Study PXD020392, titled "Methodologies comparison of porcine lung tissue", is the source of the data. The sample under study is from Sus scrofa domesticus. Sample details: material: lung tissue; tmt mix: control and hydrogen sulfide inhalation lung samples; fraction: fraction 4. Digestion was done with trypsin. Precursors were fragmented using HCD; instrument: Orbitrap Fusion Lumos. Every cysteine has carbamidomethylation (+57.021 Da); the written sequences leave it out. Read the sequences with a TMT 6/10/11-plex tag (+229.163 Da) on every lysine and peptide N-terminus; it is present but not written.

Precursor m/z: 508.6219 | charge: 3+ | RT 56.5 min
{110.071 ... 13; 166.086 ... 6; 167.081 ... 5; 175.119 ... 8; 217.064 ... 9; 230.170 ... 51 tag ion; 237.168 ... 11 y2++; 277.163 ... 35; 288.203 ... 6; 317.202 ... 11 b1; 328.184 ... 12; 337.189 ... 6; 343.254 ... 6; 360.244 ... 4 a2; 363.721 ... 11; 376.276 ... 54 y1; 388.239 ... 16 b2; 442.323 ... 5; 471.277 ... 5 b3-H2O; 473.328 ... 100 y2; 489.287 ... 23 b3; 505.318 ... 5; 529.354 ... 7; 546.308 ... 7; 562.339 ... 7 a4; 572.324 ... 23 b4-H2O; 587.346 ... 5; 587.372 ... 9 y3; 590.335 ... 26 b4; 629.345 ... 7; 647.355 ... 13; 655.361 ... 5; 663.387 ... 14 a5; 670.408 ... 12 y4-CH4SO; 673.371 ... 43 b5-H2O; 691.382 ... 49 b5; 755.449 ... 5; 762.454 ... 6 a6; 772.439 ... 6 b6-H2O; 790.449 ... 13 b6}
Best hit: SATTTVM(+15.99)NPK [99%]
Modified residues: oxidation on M7
Monoisotopic mass: 1522.8431 Da
Intensity explained: 73%
Measured neutral mass: 1522.844 Da